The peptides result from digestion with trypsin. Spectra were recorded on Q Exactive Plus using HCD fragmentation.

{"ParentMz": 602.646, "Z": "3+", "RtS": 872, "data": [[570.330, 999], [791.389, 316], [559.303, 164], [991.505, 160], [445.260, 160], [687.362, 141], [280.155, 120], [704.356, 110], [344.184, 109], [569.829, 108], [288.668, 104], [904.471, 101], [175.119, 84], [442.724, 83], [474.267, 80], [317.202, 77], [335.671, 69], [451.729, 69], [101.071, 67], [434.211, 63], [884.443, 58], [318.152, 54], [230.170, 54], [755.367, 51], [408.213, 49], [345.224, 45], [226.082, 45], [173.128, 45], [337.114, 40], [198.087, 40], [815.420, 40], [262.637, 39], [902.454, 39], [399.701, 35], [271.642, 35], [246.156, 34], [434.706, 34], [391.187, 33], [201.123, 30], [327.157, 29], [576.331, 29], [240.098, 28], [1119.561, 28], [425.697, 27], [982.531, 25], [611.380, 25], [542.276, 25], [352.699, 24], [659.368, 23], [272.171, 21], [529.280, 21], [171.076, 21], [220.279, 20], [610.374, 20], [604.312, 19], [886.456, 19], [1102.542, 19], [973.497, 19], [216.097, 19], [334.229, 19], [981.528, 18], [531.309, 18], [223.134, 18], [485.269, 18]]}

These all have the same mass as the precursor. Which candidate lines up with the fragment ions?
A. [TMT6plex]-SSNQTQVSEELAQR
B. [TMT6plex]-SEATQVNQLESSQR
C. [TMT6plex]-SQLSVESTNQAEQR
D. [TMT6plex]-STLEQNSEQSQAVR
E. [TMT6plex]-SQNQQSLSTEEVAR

[TMT6plex]-SQNQQSLSTEEVAR, labeled E.

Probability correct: 99%
Annotated peaks: imm. Q at 101.071, y1 at 175.119, intact tag at 230.170, y2 at 246.156, b1 at 317.202, y3 at 345.224, b2 at 445.260, y4 at 474.267, a3 at 531.309, b3-NH3 at 542.276, b3 at 559.303, a4 at 659.368, b4 at 687.362, y6 at 704.356, y7 at 791.389, b5 at 815.420, b6-H2O at 884.443, y8-H2O at 886.456, b6 at 902.454, y8 at 904.471, y9-H2O at 973.497, y9 at 991.505, y10-NH3 at 1102.542, y10 at 1119.561